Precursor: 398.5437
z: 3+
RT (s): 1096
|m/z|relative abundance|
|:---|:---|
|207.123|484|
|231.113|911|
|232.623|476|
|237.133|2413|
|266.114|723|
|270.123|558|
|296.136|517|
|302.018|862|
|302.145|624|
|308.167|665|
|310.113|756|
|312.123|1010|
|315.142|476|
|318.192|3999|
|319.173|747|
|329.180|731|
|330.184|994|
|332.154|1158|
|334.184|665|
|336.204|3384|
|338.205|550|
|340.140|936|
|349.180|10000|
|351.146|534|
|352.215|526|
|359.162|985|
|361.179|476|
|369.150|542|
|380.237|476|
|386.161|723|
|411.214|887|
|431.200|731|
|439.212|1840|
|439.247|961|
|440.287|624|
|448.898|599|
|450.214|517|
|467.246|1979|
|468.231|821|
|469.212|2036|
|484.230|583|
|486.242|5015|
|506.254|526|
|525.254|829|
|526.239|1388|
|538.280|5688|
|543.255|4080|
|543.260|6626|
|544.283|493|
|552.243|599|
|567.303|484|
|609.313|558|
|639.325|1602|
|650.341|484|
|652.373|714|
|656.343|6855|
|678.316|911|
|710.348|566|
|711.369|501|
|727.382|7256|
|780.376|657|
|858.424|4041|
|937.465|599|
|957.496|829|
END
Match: HVVMALGHSSR (confidence 99%)
Formula: C50H84N18O14S; Matched intensity: 68%; Cleavages seen: 7 of 10; Protein match: FAD-dependent dehydrogenase (CCNA_01490, A0A0H3C7H0); Location: 263-273; Species: Caulobacter vibrioides; Precursor neutral mass: 1192.609 Da
Peak identities: 349.180 = y3; 486.242 = y4; 543.260 = y5; 656.343 = y6; 727.382 = y7; 858.424 = y8; 957.496 = y9; 237.133 = b2; 336.204 = b3; 467.246 = b4; 538.280 = b5; 332.154 = y3-NH3; 468.231 = y4-H2O; 469.212 = y4-NH3; 525.254 = y5-H2O; 526.239 = y5-NH3; 639.325 = y6-NH3; 710.348 = y7-NH3; 318.192 = b3-H2O; 439.247 = a4; 330.184 = internal-VVM; 369.150 = internal-GHSS

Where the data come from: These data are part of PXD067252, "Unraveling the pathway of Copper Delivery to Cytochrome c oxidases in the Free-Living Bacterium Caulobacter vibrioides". The analysed material came from Caulobacter vibrioides NA1000. Recorded for this sample: strain: NA1000; material: whole cells. Protease used: trypsin. The mass spectrometer was timsTOF Pro.